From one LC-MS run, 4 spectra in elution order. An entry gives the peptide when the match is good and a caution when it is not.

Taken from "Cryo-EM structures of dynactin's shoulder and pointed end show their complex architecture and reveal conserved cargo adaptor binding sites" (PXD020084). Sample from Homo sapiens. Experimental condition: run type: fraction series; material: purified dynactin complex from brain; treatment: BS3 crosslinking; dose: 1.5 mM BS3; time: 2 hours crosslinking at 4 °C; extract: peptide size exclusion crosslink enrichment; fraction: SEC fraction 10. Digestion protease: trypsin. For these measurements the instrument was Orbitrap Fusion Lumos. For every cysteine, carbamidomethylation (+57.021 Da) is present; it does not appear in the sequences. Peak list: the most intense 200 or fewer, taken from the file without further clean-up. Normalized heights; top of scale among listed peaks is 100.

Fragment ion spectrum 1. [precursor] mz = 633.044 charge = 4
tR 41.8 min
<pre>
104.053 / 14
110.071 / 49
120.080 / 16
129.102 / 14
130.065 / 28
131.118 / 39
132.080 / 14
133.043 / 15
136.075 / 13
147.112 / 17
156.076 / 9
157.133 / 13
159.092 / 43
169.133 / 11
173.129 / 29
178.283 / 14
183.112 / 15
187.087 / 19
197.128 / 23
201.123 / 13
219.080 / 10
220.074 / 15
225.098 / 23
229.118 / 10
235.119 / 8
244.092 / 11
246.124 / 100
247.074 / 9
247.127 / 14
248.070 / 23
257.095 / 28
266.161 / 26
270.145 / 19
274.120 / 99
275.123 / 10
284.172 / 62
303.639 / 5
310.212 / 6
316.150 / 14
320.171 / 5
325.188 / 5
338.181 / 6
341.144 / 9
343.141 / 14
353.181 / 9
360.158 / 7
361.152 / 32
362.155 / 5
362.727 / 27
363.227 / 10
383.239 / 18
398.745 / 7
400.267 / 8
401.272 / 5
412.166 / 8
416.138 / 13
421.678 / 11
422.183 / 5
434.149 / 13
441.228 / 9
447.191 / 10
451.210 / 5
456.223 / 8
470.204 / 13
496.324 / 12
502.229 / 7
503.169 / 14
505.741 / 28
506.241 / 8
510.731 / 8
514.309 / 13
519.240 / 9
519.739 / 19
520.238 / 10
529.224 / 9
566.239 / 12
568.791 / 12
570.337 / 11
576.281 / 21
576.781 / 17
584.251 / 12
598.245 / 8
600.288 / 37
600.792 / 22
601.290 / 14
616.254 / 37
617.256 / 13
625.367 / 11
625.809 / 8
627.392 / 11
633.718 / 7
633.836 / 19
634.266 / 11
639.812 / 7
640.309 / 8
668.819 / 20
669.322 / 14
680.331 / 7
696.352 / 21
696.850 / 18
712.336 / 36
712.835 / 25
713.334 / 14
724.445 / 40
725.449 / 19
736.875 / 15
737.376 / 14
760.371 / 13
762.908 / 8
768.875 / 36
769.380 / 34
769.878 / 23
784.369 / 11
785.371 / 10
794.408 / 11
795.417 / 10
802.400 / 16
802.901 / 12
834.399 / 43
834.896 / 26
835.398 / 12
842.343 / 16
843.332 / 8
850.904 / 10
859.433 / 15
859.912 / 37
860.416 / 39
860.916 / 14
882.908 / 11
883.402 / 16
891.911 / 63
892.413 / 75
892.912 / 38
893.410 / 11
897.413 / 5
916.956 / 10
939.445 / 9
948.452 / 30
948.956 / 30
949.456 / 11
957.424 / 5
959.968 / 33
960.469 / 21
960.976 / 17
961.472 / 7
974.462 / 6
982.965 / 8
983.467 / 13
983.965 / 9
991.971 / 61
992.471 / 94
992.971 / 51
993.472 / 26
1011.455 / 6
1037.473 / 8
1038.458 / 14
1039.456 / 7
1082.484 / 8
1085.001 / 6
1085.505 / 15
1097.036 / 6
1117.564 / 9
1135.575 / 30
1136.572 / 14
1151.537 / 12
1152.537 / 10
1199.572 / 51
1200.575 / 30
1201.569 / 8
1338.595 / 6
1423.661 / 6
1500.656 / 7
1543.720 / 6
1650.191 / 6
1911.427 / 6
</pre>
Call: ICSWSLDMLSHPQDSM[+15.9949]ELVHK
Reliability: firm, 99%
Peak identities: 104.053 is immonium M, 110.071 is immonium H, 129.102 is y1-H2O+, 133.043 is immonium C(cam), 147.112 is y1+, 159.092 is immonium W, 173.129 is int(SL-CO), 183.112 is int(SL-H2O), 201.123 is int(SL), 219.080 is int(DM-CO), 220.074 is int(CS-CO), 225.098 is int(SH), 229.118 is int(LD), 235.119 is int(HP), 244.092 is int(QD), 246.124 is a2+, 247.074 is int(DM), 247.127 is a2+ 13C, 248.070 is int(CS), 266.161 is y2-H2O+, 274.120 is b2+, 275.123 is b2+ 13C, 284.172 is y2+, 316.150 is int(SLD), 320.171 is int(LSH-H2O), 338.181 is int(LSH), 341.144 is int(PQD), 343.141 is b3-H2O+, 360.158 is int(LDM), 361.152 is b3+, 362.155 is b3+ 13C, 383.239 is y3+, 416.138 is int(CSW-H2O), 434.149 is int(CSW), 447.191 is int(SLDM), 496.324 is y4+, 502.229 is int(WSLD), 529.224 is b4-H2O+, 600.288 is y10++, 600.792 is y10++ 13C, 601.290 is y10++ 13C2, 616.254 is b5-H2O+, 617.256 is b5-H2O+ 13C, 625.367 is y5+, 668.819 is y11++, 669.322 is y11++ 13C, 712.336 is y12++, 712.835 is y12++ 13C, 713.334 is y12++ 13C2, 736.875 is y13-CH4SO++, 737.376 is y13-CH4SO++ 13C, 768.875 is y13++, 769.380 is y13++ 13C, 769.878 is y13++ 13C2, 802.400 is y14-CH4SO++, 802.901 is y14-CH4SO++ 13C, 834.399 is y14++, 834.896 is y14++ 13C, 835.398 is y14++ 13C2, 859.433 is y7+, 859.912 is y15-CH4SO++, 860.416 is y15-CH4SO++ 13C, 860.916 is y15-CH4SO++ 13C2, 882.908 is y15-H2O++, 883.402 is y15-NH3++, 891.911 is y15++, 892.413 is y15++ 13C, 892.912 is y15++ 13C2, 893.410 is y15++ 13C3, 939.445 is y16-H2O++, 948.452 is y16++, 948.956 is y16++ 13C, 949.456 is y16++ 13C2, 959.968 is y17-CH4SO++, 960.469 is y17-CH4SO++ 13C, 960.976 is y17-CH4SO++ 13C2, 961.472 is y17-CH4SO++ 13C3, 974.462 is y8+, 982.965 is y17-H2O++, 983.467 is y17-H2O++ 13C, 983.965 is y17-H2O++ 13C2, 991.971 is y17++, 992.471 is y17++ 13C, 992.971 is y17++ 13C2, 993.472 is y17++ 13C3, 1085.001 is y18++, 1135.575 is y10-CH4SO+, 1136.572 is y10-CH4SO+ 13C, 1199.572 is y10+, 1200.575 is y10+ 13C, 1201.569 is y10+ 13C2, 1423.661 is y12+

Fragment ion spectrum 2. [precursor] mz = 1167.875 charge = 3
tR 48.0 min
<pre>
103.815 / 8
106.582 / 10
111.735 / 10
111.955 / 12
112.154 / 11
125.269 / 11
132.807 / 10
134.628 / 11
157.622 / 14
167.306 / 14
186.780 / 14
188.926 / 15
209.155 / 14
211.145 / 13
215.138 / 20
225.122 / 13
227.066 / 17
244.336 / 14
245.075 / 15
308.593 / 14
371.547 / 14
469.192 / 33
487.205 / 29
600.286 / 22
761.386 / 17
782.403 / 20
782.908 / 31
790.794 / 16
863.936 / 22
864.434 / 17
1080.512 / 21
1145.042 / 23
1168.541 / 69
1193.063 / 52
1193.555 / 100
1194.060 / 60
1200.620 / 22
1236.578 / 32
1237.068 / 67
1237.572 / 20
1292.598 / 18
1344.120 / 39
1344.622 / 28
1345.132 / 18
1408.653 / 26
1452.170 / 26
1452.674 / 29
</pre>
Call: EIEDLSQSQSPESETDYPVSTDTRDLLMSTK
Reliability: tentative, 60%
Close rivals: none of these (tentative, 40%)
Peak identities: 215.138 is a2+, 225.122 is b2-H2O+, 469.192 is b4-H2O+, 487.205 is b4+, 600.286 is b5+, 782.403 is y14++, 782.908 is y14++ 13C, 863.936 is y15++, 864.434 is y15++ 13C, 1193.063 is y21++, 1236.578 is y22++, 1344.120 is y24++, 1344.622 is y24++ 13C, 1345.132 is y24++ 13C2

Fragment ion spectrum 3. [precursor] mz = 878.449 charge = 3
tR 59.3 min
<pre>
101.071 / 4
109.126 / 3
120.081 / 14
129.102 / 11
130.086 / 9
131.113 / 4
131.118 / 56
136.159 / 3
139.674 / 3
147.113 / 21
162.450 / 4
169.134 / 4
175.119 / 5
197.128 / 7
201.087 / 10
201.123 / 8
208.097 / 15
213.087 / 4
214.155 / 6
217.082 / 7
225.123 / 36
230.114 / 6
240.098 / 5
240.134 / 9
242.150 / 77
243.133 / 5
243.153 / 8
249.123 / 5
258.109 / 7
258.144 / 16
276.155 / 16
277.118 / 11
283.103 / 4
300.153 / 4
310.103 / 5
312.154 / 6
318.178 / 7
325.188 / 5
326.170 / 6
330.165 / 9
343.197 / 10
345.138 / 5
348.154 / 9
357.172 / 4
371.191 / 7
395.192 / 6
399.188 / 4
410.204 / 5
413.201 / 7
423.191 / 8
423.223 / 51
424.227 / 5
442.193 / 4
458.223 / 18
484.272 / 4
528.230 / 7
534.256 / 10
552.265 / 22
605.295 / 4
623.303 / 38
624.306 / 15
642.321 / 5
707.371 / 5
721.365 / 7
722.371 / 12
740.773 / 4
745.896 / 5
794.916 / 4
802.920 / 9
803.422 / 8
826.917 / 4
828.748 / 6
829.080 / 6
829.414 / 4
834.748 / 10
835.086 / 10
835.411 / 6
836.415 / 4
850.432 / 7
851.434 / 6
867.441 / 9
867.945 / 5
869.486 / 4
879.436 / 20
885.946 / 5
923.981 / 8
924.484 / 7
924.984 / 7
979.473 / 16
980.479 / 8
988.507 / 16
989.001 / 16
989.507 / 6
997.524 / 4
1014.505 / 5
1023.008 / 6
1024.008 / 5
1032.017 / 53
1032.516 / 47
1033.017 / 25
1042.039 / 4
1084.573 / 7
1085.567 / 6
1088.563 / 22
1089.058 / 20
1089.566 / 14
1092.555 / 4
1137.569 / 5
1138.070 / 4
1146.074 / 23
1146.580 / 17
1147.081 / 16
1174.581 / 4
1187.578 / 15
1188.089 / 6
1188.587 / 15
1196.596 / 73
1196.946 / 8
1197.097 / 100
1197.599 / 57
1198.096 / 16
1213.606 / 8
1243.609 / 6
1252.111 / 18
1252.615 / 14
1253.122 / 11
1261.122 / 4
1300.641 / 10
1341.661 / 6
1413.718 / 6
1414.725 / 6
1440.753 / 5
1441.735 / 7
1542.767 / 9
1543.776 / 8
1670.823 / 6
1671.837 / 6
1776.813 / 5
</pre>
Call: LQTDISELENRELLEQVAEFEK
Reliability: firm, 99%
Peak identities: 101.071 is immonium Q, 120.081 is immonium F, 129.102 is y1-H2O+, 130.086 is y1-NH3+, 147.113 is y1+, 201.087 is int(AE), 201.123 is int(IS), 214.155 is a2+, 217.082 is int(TD), 225.123 is b2-NH3+, 230.114 is int(QT), 240.098 is int(EQ-H2O), 242.150 is b2+, 243.133 is int(EL), 243.153 is b2+ 13C, 249.123 is int(EF-CO), 258.109 is int(EQ), 258.144 is y2-H2O+, 276.155 is y2+, 277.118 is int(EF), 300.153 is int(VAE), 312.154 is y5++, 325.188 is b3-H2O+, 326.170 is b3-NH3+, 330.165 is int(TDI), 343.197 is b3+, 345.138 is int(QTD), 348.154 is int(AEF), 371.191 is int(LEQ), 423.223 is y3+, 424.227 is y3+ 13C, 458.223 is b4+, 484.272 is int(LLEQ), 534.256 is y4-H2O+, 552.265 is y4+, 605.295 is y5-H2O+, 623.303 is y5+, 624.306 is y5+ 13C, 722.371 is y6+, 745.896 is y12++, 802.920 is y13++, 803.422 is y13++ 13C, 850.432 is y7+, 851.434 is y7+ 13C, 867.441 is y14++, 867.945 is y14++ 13C, 923.981 is y15++, 924.484 is y15++ 13C, 924.984 is y15++ 13C2, 979.473 is y8+, 980.479 is y8+ 13C, 988.507 is y16++, 989.001 is y16++ 13C, 989.507 is y16++ 13C2, 1023.008 is y17-H2O++, 1032.017 is y17++, 1032.516 is y17++ 13C, 1033.017 is y17++ 13C2, 1088.563 is y18++, 1089.058 is y18++ 13C, 1089.566 is y18++ 13C2, 1092.555 is y9+, 1137.569 is y19-NH3++, 1138.070 is y19-NH3++ 13C, 1146.074 is y19++, 1146.580 is y19++ 13C, 1147.081 is y19++ 13C2, 1196.596 is y20++, 1197.097 is y20++ 13C, 1197.599 is y20++ 13C2, 1198.096 is y20++ 13C3, 1252.111 is y21-NH3++, 1252.615 is y21-NH3++ 13C, 1253.122 is y21-NH3++ 13C2

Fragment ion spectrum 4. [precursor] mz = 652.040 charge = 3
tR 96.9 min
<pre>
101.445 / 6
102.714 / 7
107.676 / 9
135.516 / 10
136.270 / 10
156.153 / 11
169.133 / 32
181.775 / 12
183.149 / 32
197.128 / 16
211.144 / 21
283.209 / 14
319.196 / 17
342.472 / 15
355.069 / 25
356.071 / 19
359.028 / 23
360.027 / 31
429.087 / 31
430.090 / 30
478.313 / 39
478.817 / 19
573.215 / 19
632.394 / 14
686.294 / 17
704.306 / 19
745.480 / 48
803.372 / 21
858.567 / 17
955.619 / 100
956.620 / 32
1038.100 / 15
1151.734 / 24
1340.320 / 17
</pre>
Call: EGMSWIVPVPLLSLLTAK
Reliability: good, 90%
Peak identities: 169.133 is int(VP-CO), 183.149 is int(PL-CO), 197.128 is int(VP), 211.144 is int(PL), 319.196 is y3+, 478.313 is y9++, 478.817 is y9++ 13C, 573.215 is b5-H2O+, 632.394 is y6+, 686.294 is b6-H2O+, 704.306 is b6+, 745.480 is y7+, 803.372 is b7+, 858.567 is y8+, 955.619 is y9+, 956.620 is y9+ 13C, 1151.734 is y11+